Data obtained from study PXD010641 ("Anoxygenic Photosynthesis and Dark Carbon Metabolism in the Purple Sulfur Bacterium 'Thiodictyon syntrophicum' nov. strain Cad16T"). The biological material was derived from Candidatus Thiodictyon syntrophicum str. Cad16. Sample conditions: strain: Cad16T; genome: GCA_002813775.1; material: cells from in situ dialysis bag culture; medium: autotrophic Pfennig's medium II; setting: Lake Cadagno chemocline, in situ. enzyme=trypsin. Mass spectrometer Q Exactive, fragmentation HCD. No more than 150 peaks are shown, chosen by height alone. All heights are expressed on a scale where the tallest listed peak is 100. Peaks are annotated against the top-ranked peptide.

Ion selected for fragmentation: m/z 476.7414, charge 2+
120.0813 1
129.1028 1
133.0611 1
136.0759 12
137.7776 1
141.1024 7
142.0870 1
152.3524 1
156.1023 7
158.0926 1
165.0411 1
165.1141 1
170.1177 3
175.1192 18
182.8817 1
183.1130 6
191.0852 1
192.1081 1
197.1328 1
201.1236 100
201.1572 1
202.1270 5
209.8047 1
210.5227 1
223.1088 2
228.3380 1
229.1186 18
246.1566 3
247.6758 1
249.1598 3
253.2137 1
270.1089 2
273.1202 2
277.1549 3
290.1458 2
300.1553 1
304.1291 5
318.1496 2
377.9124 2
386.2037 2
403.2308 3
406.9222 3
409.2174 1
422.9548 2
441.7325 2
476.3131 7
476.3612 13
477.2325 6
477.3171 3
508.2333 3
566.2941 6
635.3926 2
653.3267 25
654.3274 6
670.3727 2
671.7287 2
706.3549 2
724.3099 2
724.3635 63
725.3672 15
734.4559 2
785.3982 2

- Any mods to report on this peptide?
  No.

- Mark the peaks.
  a2: 201.1236
y6: 724.3635
y5: 653.3267
y1: 175.1192
b2: 229.1186
y6 isotope: 725.3672
Imm-Y: 136.0759
y4: 566.2941
y5 isotope: 654.3274
a2 isotope: 202.1270
YL-CO internal: 249.1598
y3: 403.2308
YL internal: 277.1549
y6-H2O: 706.3549
y2-NH3: 273.1202
y3-NH3: 386.2037
y2: 290.1458
b3: 300.1553
y1-NH3: 158.0926

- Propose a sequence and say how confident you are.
  DIASYLDR (very strong)
Likely also present: M[Oxidation]AVLLSFR (2+), giving b3 318.1496, y3 409.2174, y5 635.3926, y6 734.4559